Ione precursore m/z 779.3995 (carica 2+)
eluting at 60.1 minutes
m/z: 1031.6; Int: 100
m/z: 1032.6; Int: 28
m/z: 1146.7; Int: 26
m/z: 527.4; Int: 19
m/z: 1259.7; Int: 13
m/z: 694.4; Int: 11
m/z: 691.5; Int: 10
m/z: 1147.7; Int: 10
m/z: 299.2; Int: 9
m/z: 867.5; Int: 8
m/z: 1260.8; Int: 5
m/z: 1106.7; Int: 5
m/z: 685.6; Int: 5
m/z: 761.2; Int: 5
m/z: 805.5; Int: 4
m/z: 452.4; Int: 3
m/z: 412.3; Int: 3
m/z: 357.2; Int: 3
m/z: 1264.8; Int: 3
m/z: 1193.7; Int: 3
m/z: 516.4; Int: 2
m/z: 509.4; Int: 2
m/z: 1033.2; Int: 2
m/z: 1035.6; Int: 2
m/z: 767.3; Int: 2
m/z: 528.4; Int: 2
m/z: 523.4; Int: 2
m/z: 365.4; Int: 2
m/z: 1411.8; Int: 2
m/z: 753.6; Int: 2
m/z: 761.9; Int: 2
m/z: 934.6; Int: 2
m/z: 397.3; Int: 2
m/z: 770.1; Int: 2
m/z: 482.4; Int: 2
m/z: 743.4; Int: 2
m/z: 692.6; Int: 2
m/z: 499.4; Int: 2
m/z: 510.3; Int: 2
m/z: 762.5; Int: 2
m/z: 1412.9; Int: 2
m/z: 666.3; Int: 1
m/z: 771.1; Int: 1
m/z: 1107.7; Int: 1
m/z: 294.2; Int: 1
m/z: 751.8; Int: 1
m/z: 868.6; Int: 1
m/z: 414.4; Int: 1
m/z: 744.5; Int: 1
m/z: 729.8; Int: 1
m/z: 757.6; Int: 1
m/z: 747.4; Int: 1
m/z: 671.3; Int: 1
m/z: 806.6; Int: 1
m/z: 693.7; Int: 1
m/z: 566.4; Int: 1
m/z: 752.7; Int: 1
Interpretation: GLQLDPENPAASAFK
Conf.: very high
Formula: C69H108N18O23; Theoretical neutral mass: 1556.7835 Da; Mass error: +0.6 ppm; Explained intensity: 86%; Backbone bonds with an ion: 11 of 14; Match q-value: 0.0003; Measured neutral mass: 1556.784 Da
Labelled peaks: 452.4 y4, 523.4 y5 +A, 691.5 y7 +PA, 805.5 y8 +N, 1031.6 y10 +PE, 516.4 y10++, 1146.7 y11 +D, 1259.7 y12 +L, 694.4 y13++ +Q, 299.2 b3 +GLQ, 412.3 b4 +L, 527.4 b5 +D, 867.5 b8 +PEN, 1035.6 b10 +PA, 1106.7 b11 +A, 1193.7 b12 +S, 1264.8 b13 +A, 1411.8 b14 +F, 685.6 y13-H2O++, 509.4 b5-H2O, 528.4 b5 M+1, 692.6 y7 M+1, 806.6 y8 M+1, 868.6 b8 M+1, 1032.6 y10 M+1, 1107.7 b11 M+1, 1147.7 y11 M+1, 1260.8 y12 M+1, 1412.9 b14 M+1

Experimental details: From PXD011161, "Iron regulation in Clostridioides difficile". Taxon: Clostridioides difficile 050-P50-2011. The sample: material: cells (cytoplasmic proteome); genotype: wild type; treatment: high iron; dose: 15 µM iron; time: exponential growth phase; medium: Clostridium difficile minimal medium (CDMM). Proteins were proteolysed with trypsin. Mass spectrometer: LTQ Orbitrap Elite. Fragmentation method: CID. Fragment tolerance: 0.5 m/z.